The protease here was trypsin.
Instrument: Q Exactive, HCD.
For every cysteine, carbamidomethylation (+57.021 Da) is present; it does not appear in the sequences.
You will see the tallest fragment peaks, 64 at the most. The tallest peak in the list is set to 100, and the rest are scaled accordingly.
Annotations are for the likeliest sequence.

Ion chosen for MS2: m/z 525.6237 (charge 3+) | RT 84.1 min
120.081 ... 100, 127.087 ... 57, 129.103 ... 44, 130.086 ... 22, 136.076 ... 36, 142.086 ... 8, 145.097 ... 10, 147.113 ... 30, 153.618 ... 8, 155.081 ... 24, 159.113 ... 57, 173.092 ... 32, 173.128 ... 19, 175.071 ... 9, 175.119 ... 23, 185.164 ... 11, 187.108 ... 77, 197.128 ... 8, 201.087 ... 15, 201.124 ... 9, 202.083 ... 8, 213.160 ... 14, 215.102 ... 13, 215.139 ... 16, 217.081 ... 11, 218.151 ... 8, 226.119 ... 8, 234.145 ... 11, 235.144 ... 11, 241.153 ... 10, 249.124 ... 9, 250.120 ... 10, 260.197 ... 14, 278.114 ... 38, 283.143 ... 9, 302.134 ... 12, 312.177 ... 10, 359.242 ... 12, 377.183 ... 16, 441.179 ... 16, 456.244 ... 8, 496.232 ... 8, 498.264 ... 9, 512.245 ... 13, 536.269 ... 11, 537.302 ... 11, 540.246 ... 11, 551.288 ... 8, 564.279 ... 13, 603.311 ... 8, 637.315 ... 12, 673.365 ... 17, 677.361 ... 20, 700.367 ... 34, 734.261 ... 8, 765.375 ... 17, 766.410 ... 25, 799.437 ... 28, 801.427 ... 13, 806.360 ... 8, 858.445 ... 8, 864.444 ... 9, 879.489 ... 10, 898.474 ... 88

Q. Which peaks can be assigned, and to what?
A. 147.113 = y1 +K | 260.197 = y2 +I | 537.302 = y4 +NY | 700.367 = y5 +Y | 799.437 = y6 +V | 564.279 = b5 | 677.361 = b6 +I | 129.103 = y1-H2O | 130.086 = y1-NH3 | 226.119 = b2-NH3 | 377.183 = int(VYN) | 441.179 = int(YNY) | 540.246 = int(VYNY) | 120.081 = imm F | 136.076 = imm Y

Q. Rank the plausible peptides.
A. NKFSSIVVYNYIK, very high, 99%

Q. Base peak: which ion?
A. Ion: imm F. m/z: 120.081. Corresponds to the immonium ion of phenylalanine.

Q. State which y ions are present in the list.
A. y1, y2, y4, y5 and y6.

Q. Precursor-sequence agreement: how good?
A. The theoretical m/z is 525.6241, which gives an error of -0.7 ppm.

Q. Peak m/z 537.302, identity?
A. m/z 537.302, ion y4, the last 4 residues (NYIK), charge 1+.